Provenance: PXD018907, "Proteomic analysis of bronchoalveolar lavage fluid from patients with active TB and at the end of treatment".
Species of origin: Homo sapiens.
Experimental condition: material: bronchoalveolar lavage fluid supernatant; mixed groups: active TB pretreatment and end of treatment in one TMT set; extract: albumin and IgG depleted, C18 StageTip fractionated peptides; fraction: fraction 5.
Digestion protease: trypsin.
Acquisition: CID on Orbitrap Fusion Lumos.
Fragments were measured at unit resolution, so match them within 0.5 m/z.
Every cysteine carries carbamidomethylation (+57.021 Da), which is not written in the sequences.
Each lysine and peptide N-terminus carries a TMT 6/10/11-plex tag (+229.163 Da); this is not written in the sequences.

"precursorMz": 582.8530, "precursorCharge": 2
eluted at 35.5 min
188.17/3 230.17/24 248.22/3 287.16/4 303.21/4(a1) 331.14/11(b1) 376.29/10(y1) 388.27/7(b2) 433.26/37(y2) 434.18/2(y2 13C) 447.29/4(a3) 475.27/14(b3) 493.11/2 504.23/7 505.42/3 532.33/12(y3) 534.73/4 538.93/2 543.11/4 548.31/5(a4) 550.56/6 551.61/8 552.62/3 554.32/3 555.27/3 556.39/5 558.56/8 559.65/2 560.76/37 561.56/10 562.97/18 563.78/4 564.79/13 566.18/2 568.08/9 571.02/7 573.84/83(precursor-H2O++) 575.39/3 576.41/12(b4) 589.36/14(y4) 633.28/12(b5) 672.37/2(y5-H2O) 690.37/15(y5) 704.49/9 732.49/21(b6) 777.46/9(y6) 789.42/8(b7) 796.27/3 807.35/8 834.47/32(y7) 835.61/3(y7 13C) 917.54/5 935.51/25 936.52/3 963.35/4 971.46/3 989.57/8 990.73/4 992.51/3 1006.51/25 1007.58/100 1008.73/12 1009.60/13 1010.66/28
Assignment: TGSTGVGK
ID confidence: 99%
Mods: only the fixed ones; Theoretical neutral mass: 1163.6916 Da; Precursor error: -0.1 ppm; Matched intensity: 41%; Cleavages seen: 7 of 7; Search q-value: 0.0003; Protein match: Aldehyde dehydrogenase, dimeric NADP-preferring (ALDH3A1, P30838); Protein positions: 187-194; Species: Homo sapiens; Neutral mass: 1163.691 Da; Residues whose order the peaks leave open: none